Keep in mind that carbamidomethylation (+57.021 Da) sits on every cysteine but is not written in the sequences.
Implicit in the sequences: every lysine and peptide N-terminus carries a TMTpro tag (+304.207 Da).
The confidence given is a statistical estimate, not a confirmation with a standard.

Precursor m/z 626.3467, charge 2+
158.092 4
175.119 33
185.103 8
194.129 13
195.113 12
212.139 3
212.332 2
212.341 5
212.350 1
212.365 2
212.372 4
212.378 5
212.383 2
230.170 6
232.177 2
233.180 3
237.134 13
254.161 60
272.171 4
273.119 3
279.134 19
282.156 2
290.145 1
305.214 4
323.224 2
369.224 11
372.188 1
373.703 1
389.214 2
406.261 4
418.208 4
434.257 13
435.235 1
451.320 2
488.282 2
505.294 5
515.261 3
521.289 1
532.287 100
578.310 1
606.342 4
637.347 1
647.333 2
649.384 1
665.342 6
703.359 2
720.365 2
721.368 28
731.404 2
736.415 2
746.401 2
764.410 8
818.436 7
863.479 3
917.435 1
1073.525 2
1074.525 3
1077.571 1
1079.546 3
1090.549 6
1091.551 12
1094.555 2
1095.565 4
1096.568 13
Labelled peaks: 158.092 [y1-NH3]; 175.119 [y1]; 273.119 [y2-NH3]; 290.145 [y2]; 305.214 [tag ion]; 372.188 [y3-NH3]; 389.214 [y3]; 406.261 [a1]; 434.257 [b1]; 488.282 [y4]; 521.289 [b2]; 578.310 [b3]; 637.347 [a4]; 647.333 [b4-H2O]; 665.342 [b4]; 731.404 [y7]; 736.415 [a5]; 746.401 [b5-H2O]; 764.410 [b5]; 818.436 [y8]; 863.479 [b6]; 1077.571 [b8]
Proposed peptide: ESGSVVVDR
Confidence: 0.99
Close rivals: none found
Elemental formula: C46[13C]7H91N13[15N]2O19 | Calculated mass: 1250.6791 Da | Error: -0.2 ppm | Explained intensity: 22% | Bond coverage: 8 of 8 | Residues whose order the peaks leave open: none

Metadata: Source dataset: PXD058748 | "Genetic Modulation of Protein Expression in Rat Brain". Derived from Rattus norvegicus. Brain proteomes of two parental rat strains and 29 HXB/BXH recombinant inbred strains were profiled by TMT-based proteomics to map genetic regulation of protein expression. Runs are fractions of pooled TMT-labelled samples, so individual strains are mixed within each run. Conditions of this sample: material: whole brain. Enzymatic digestion was performed using trypsin. For these measurements the instrument was Orbitrap Fusion and fragmentation was done by HCD.